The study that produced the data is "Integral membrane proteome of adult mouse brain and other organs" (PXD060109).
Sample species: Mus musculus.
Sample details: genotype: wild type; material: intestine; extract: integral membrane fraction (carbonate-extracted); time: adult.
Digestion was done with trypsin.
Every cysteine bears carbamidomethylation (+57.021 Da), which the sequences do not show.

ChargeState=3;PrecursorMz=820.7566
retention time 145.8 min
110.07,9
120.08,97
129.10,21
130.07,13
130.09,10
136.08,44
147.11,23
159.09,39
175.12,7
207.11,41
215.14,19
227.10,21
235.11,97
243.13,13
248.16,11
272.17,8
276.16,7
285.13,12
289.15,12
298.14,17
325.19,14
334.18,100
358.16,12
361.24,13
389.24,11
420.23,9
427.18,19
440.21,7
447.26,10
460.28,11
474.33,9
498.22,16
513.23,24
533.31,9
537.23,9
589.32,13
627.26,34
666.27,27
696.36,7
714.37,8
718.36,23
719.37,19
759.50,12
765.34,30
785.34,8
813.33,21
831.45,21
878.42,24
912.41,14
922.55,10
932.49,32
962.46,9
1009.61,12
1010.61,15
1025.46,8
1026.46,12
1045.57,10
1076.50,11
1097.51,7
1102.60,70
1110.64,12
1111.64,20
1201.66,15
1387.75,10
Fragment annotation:
y1 147.11
y2 276.16
y3 389.24
y4 460.28
y5 589.32
y6 718.36
y7 831.45
y8 932.49
y9 1045.57
y10 1102.60
y11 1201.66
y12 1387.75
b2 235.11
b3 334.18
b4 447.26
y1-H2O 129.10
y1-NH3 130.09
a2 207.11
internal LT 215.14
internal PE 227.10
internal LE 243.13
internal PEA 298.14
internal PEAE 427.18
internal PEAEA 498.22
internal PEAEAE 627.26
imm(F) 120.08
imm(W) 159.09
Match: SFVIPEAEAEWVGLTLEEALEK [99%]
Mass error: +0.3 ppm
Backbone bonds with an ion: 15 of 21
Taxon: Mus musculus
Precursor neutral mass: 2459.248 Da
Residues the ladder does not order: S1-F2, P5-E10